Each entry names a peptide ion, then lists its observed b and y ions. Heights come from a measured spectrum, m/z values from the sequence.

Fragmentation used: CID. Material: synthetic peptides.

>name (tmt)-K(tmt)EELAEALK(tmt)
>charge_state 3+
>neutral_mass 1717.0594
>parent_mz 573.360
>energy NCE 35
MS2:
'280.702','1' <y3^2>
'294.218','4' <b1^2>
'345.223','15' <y4^2>
'358.739','28' <b2^2>
'376.276','43' <y1>
'423.260','100' <b3^2>
'479.802','44' <b4^2>
'489.360','36' <y2>
'501.805','22' <y7^2>
'515.321','76' <b5^2>
'560.397','46' <y3>
'566.327','14' <y8^2>
'579.842','34' <b6^2>
'587.428','2' <b1>
'615.361','56' <b7^2>
'671.903','24' <b8^2>
'689.440','33' <y4>
'716.471','3' <b2>
'760.477','30' <y5>
'845.513','4' <b3>
'873.561','16' <y6>
'958.597','3' <b4>
'1002.603','7' <y7>
'1029.635','3' <b5>
'1131.646','2' <y8>
'1158.677','4' <b6>
'1229.714','2' <b7>
'1342.798','2' <b8>

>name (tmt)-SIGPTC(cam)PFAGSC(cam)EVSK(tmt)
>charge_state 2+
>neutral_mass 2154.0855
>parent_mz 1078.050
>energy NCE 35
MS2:
'317.202','9' <b1>
'376.276','11' <y1>
'430.286','27' <b2>
'463.308','21' <y2>
'487.308','19' <b3>
'562.376','19' <y3>
'584.361','2' <b4>
'655.834','4' <y10^2>
'685.408','11' <b5>
'691.419','7' <y4>
'735.850','3' <y11^2>
'834.900','5' <y13^2>
'845.439','45' <b6>
'851.449','11' <y5>
'863.411','12' <y14^2>
'919.953','14' <y15^2>
'938.481','13' <y6>
'942.492','3' <b7>
'995.503','58' <y7>
'1066.540','23' <y8>
'1089.560','12' <b8>
'1160.597','26' <b9>
'1213.608','7' <y9>
'1217.619','7' <b10>
'1304.651','5' <b11>
'1310.661','100' <y10>
'1464.681','3' <b12>
'1470.692','20' <y11>
'1571.740','4' <y12>
'1593.724','14' <b13>
'1668.792','21' <y13>
'1692.792','12' <b14>
'1725.814','37' <y14>
'1779.824','8' <b15>
'1838.898','6' <y15>

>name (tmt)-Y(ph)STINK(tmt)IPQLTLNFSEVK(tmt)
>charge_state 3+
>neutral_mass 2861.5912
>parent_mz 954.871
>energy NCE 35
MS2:
'376.276','19' <y1>
'473.200','6' <b1>
'475.344','14' <y2>
'476.769','4' <y6^2>
'560.232','2' <b2>
'583.835','8' <y8^2>
'604.387','10' <y3>
'623.336','31' <b6^2>
'640.377','7' <y9^2>
'661.280','3' <b3>
'679.878','100' <b7^2>
'691.419','27' <y4>
'704.406','1' <y10^2>
'728.404','5' <b8^2>
'752.932','10' <y11^2>
'774.364','7' <b4>
'792.434','27' <b9^2>
'809.474','4' <y12^2>
'838.487','22' <y5>
'848.976','16' <b10^2>
'888.407','14' <b5>
'899.499','5' <b11^2>
'988.103','5' <y13^2>
'1013.063','26' <b13^2>
'1045.125','10' <y14^2>
'1065.614','17' <y7>
'1086.597','13' <b14^2>
'1101.667','2' <y15^2>
'1130.113','4' <b15^2>
'1152.191','2' <y16^2>
'1166.662','22' <y8>
'1194.634','13' <b16^2>
'1195.707','15' <y17^2>
'1244.169','8' <b17^2>
'1245.664','9' <b6>
'1279.746','15' <y9>
'1358.749','36' <b7>
'1407.804','3' <y10>
'1504.857','71' <y11>
'1617.941','2' <y12>

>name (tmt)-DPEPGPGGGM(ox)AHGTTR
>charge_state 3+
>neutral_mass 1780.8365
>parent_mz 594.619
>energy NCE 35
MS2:
'175.119','1' <y1>
'276.167','2' <y2>
'286.151','8' <y5^2>
'321.670','2' <y6^2>
'345.197','24' <b1>
'377.214','3' <y3>
'395.187','2' <y7^2>
'423.698','6' <y8^2>
'434.236','29' <y4>
'442.250','4' <b2>
'452.209','7' <y9^2>
'480.719','3' <y10^2>
'529.246','38' <y11^2>
'557.757','5' <y12^2>
'571.292','100' <b3>
'606.283','61' <y13^2>
'642.332','18' <y6>
'668.345','3' <b4>
'674.811','16' <b12^2>
'703.322','5' <b13^2>
'719.331','22' <y15^2>
'725.367','52' <b5>
'753.846','4' <b14^2>
'789.367','4' <y7>
'804.370','4' <b15^2>
'846.389','6' <y8>
'879.441','5' <b7>
'903.410','7' <y9>
'936.462','3' <b8>
'960.432','8' <y10>
'993.484','5' <b9>
'1057.484','4' <y11>
'1114.506','3' <y12>
'1211.556','3' <y13>

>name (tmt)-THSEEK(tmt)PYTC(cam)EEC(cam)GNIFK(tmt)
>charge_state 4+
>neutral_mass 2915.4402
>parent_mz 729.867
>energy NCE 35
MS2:
'376.276','12' <y1>
'484.265','1' <y6^2>
'523.344','63' <y2>
'585.830','17' <b6^2>
'607.635','2' <b11^3>
'636.428','8' <y3>
'650.649','11' <b12^3>
'693.323','2' <y9^2>
'703.992','5' <b13^3>
'715.888','2' <b8^2>
'750.471','2' <y4>
'761.014','100' <b15^3>
'766.411','2' <b9^2>
'807.493','4' <y5>
'846.427','2' <b10^2>
'847.731','13' <b17^3>
'873.905','2' <y12^2>
'910.948','3' <b11^2>
'967.523','2' <y6>
'975.469','12' <b12^2>
'1055.485','3' <b13^2>
'1083.995','4' <b14^2>
'1141.017','10' <b15^2>
'1197.559','1' <b16^2>

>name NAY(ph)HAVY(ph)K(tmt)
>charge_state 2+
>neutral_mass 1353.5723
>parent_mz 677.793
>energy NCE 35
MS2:
'376.276','17' <y1>
'395.209','3' <y4^2>
'429.117','8' <b3>
'463.739','49' <y5^2>
'566.176','24' <b4>
'585.253','40' <y6^2>
'619.305','52' <y2>
'620.772','36' <y7^2>
'637.213','100' <b5>
'718.374','48' <y3>
'736.281','27' <b6>
'789.411','61' <y4>
'926.470','24' <y5>
'979.311','11' <b7>

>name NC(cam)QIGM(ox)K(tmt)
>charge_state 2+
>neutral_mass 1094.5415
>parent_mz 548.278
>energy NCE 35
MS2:
'275.081','17' <b2>
'347.212','1' <y4^2>
'376.276','36' <y1>
'403.139','35' <b3>
'411.241','8' <y5^2>
'491.257','26' <y6^2>
'516.224','87' <b4>
'523.311','14' <y2>
'573.245','4' <b5>
'580.333','100' <y3>
'693.417','32' <y4>
'720.280','8' <b6>
'821.475','25' <y5>

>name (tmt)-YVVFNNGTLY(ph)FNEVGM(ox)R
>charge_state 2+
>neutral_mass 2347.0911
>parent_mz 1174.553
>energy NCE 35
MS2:
'379.176','10' <y3>
'393.234','37' <b1>
'478.244','20' <y4>
'492.302','60' <b2>
'556.218','5' <y8^2>
'591.370','92' <b3>
'607.287','6' <y5>
'612.760','4' <y9^2>
'691.794','3' <y11^2>
'721.330','9' <y6>
'738.439','63' <b4>
'748.816','4' <y12^2>
'805.837','4' <y13^2>
'852.482','53' <b5>
'868.398','28' <y7>
'879.371','8' <y14^2>
'928.906','19' <y15^2>
'966.525','57' <b6>
'978.440','6' <y16^2>
'1023.546','27' <b7>
'1111.428','100' <y8>
'1124.594','59' <b8>
'1224.512','19' <y9>
'1237.678','32' <b9>
'1325.560','20' <y10>
'1382.581','53' <y11>
'1480.708','27' <b10>
'1496.624','17' <y12>
'1610.667','21' <y13>
'1627.776','12' <b11>
'1741.819','13' <b12>
'1757.735','35' <y14>
'1856.804','28' <y15>
'1870.861','24' <b13>
'1955.872','15' <y16>
'1969.930','22' <b14>

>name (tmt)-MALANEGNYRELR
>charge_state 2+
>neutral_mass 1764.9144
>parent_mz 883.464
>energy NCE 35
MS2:
'288.203','24' <y2>
'361.211','21' <b1>
'417.246','7' <y3>
'432.248','34' <b2>
'545.332','34' <b3>
'575.784','3' <y9^2>
'616.369','24' <b4>
'667.844','7' <y11^2>
'675.345','17' <b10^2>
'703.363','10' <y12^2>
'730.412','28' <b5>
'736.410','17' <y5>
'739.867','17' <b11^2>
'796.409','62' <b12^2>
'859.455','100' <b6>
'907.474','52' <y7>
'916.476','10' <b7>
'1030.519','21' <b8>
'1036.517','7' <y8>
'1150.560','7' <y9>
'1193.582','7' <b9>
'1221.597','14' <y10>
'1334.681','7' <y11>
'1349.683','14' <b10>
'1405.718','3' <y12>
'1478.726','55' <b11>
'1591.810','34' <b12>

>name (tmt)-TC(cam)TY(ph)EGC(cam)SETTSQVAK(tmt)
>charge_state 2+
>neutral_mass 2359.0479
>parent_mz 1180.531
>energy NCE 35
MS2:
'376.276','46' <y1>
'447.313','71' <y2>
'491.249','13' <b2>
'546.381','31' <y3>
'590.325','1' <y9^2>
'592.296','12' <b3>
'670.340','3' <y10^2>
'674.440','26' <y4>
'761.472','62' <y5>
'835.326','20' <b4>
'862.520','27' <y6>
'884.887','30' <y13^2>
'935.411','3' <y14^2>
'963.567','88' <y7>
'964.368','100' <b5>
'1015.426','15' <y15^2>
'1021.390','19' <b6>
'1092.610','38' <y8>
'1268.453','8' <b8>
'1339.672','20' <y10>
'1396.694','54' <y11>
'1397.495','79' <b9>
'1498.543','7' <b10>
'1525.737','11' <y12>
'1599.591','1' <b11>
'1768.766','10' <y13>
'1814.681','7' <b13>
'1869.814','19' <y14>
'1913.750','22' <b14>
'1984.787','29' <b15>

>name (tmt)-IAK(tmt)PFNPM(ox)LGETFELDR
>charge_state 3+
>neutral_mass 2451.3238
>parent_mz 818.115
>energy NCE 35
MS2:
'386.278','33' <b3^2>
'508.339','11' <b5^2>
'565.360','100' <b6^2>
'613.887','11' <b7^2>
'662.316','22' <y11^2>
'687.404','22' <b8^2>
'743.946','11' <b9^2>
'771.549','11' <b3>
'780.389','11' <y6>
'966.453','33' <y8>
'1025.558','22' <b14^2>
'1055.546','11' <y16^2>
'1079.537','22' <y9>
'1129.713','22' <b6>
'1139.613','33' <b16^2>
'1323.625','11' <y11>